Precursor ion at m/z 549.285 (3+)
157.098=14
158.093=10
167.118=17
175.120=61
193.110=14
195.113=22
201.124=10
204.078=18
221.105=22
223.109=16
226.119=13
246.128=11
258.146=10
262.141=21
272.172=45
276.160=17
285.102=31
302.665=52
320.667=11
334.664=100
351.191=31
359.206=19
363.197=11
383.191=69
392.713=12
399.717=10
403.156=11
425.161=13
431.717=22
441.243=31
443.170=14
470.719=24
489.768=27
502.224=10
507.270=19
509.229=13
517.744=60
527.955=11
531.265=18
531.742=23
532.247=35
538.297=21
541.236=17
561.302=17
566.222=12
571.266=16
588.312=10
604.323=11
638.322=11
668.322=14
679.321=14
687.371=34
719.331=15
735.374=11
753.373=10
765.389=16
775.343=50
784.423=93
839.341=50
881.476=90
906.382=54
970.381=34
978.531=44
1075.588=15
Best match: HM(+15.99)SAKPPPPPQTVDK
ID confidence: confident
Formula: C72H116N20O22S; Matched intensity: 48%; Bond coverage: 8 of 14; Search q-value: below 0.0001; Neutral mass: 1644.833 Da
Matched peaks: 262.141 = y2, 687.371 = y6, 784.423 = y7, 392.713 = y7^2+, 881.476 = y8, 441.243 = y8^2+, 978.531 = y9, 489.768 = y9^2+, 1075.588 = y10, 538.297 = y10^2+, 285.102 = b2, 443.170 = b4, 571.266 = b5, 668.322 = b6, 334.664 = b6^2+, 383.191 = b7^2+, 431.717 = b8^2+, 221.105 = b2-CH4SO, 425.161 = b4-H2O, 507.270 = b5-CH4SO, 604.323 = b6-CH4SO, 527.955 = precursor-CH4SO^3+, 167.118 = internal PP-CO, 195.113 = internal PP, 201.124 = internal TV, 226.119 = internal PQ

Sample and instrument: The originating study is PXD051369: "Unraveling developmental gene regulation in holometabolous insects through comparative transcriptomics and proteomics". Sample species: Bombyx mori. Conditions of this sample: material: whole animal; time: pupa, day 3 post-pupation; stage: pupa. The proteins had been digested by trypsin. Note that the data were acquired on Orbitrap Exploris 480 with HCD fragmentation.